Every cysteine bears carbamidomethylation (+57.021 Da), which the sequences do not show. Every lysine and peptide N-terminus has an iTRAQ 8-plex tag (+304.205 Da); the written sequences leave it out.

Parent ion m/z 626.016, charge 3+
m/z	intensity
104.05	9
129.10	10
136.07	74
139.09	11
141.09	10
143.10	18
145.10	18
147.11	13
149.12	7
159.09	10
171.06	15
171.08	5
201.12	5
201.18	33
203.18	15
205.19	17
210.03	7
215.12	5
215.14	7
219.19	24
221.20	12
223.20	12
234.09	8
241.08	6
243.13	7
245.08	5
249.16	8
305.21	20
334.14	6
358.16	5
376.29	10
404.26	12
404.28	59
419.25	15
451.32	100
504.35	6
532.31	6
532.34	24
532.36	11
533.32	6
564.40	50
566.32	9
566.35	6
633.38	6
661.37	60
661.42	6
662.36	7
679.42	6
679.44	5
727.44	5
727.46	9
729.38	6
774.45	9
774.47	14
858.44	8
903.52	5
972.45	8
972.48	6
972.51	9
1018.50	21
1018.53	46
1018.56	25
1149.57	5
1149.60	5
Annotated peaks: 451.32 is y1, 564.40 is y2, 727.46 is y3, 404.28 is b1, 532.34 is b2, 661.37 is b3, 774.47 is b4, 1018.53 is b6, 1149.57 is b7, 376.29 is a1, 504.35 is a2, 633.38 is a3, 215.14 is int. EL-CO, 243.13 is int. EL, 245.08 is int. ED, 104.05 is imm M, 136.07 is imm Y
Proposed sequence: VQELEDMYLK
Reliability: 0.99
Mods: only the fixed ones
Formula: C70[13C]14H138N18[15N]2O25S
Bonds covered: 8 of 9
Observed mass: 1875.026 Da
Order not fixed by the main ion series: E5-D6

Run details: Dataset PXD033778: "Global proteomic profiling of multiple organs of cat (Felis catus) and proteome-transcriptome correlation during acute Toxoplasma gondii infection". Sample from Felis catus. Sample details: time: 7 days post-infection. Digested with trypsin. The instrument used was TripleTOF 5600.